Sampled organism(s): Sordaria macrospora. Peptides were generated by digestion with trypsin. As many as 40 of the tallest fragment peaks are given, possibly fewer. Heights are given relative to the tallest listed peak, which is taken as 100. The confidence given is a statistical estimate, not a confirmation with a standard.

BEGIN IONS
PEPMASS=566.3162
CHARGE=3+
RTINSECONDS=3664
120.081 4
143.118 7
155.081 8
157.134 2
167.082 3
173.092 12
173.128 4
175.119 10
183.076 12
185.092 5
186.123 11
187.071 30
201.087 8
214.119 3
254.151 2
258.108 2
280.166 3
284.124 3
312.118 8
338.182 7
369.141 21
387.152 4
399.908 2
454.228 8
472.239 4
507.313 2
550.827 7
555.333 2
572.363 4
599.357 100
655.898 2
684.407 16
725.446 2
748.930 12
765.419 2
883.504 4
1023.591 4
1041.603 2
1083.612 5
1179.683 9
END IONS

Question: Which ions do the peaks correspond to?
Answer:
175.12 → y1
572.36 → y5
507.31 → y10^2
550.83 → y11^2
599.36 → y12^2
655.90 → y13^2
684.41 → y14^2
748.93 → y15^2
201.09 → b2
387.15 → b4
555.33 → y5-NH3
725.45 → y7-NH3
883.50 → y9-NH3
1179.68 → y12-H2O
183.08 → b2-H2O
312.12 → b3-H2O
369.14 → b4-H2O
173.09 → a2
167.08 → internal PS-H2O
185.09 → internal PS
187.07 → internal EG
258.11 → internal AEG

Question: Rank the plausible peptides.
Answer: EAEGIPSLSAAVGALRR (99%)

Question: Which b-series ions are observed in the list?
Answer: b2 and b4.